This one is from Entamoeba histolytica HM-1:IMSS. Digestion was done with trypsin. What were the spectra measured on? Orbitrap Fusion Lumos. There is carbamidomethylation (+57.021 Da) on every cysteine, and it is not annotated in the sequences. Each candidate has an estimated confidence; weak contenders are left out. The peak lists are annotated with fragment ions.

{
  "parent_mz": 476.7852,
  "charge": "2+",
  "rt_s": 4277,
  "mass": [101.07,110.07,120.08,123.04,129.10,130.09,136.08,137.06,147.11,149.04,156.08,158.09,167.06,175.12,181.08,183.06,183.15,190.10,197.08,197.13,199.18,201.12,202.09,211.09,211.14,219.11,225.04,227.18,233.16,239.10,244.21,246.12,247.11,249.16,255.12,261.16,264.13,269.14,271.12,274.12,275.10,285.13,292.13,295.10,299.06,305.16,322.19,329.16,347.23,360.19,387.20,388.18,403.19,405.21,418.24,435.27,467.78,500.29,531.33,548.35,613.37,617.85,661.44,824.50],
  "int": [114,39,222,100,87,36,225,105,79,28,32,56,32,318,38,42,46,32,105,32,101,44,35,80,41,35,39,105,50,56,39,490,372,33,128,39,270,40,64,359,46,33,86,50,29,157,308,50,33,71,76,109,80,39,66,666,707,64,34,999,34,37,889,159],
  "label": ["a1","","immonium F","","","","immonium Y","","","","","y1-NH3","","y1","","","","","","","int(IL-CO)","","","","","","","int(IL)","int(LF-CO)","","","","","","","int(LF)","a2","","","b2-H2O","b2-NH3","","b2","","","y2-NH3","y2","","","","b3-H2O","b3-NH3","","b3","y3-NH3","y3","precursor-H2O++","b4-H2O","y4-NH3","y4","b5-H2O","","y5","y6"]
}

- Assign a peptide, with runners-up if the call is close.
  {"QYILLFR": "99%"}

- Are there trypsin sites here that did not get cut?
  It has none.

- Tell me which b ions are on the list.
  b2 and b3.